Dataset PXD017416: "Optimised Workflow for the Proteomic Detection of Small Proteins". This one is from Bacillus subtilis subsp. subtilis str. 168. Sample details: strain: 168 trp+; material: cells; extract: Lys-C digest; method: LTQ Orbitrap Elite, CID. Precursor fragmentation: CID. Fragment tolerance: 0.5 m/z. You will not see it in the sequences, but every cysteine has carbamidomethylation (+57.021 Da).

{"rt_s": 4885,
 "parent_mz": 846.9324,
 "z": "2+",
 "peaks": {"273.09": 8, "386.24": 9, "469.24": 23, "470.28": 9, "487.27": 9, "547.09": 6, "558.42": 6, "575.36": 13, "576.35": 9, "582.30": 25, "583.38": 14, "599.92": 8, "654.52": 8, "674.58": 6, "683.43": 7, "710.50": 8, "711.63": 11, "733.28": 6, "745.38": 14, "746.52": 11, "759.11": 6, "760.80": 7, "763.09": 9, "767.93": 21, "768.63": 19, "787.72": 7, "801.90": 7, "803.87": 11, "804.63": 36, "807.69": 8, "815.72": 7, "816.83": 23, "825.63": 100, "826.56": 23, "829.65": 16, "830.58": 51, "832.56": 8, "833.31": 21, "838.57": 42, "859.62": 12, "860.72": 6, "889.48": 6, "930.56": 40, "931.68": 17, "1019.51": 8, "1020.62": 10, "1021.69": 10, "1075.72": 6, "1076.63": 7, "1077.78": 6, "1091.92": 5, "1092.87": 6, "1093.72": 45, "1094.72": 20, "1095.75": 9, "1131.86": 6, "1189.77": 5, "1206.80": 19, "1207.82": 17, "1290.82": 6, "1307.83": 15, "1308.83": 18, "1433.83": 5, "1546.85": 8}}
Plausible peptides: {"[+43.0058]-DNLTLYANAVNKADK": "80%"}
Observed mass: 1691.850 Da
Matched peaks:
b2: 273.09
b3: 386.24
b4-H2O: 469.24
b4: 487.27
y5-NH3: 558.42
y5: 575.36
b5-H2O: 582.30
y12++: 654.52
y6: 674.58
b6-H2O: 745.38
y14-H2O++: 759.11
y8: 859.62
y8 isotope: 860.72
y9: 930.56
y9 isotope: 931.68
b9: 1019.51
y10-H2O: 1075.72
y10-NH3: 1076.63
y10-NH3 isotope: 1077.78
y10: 1093.72
y10 isotope: 1094.72
y11-NH3: 1189.77
y11: 1206.80
y11 isotope: 1207.82
y12-NH3: 1290.82
y12: 1307.83
b14: 1546.85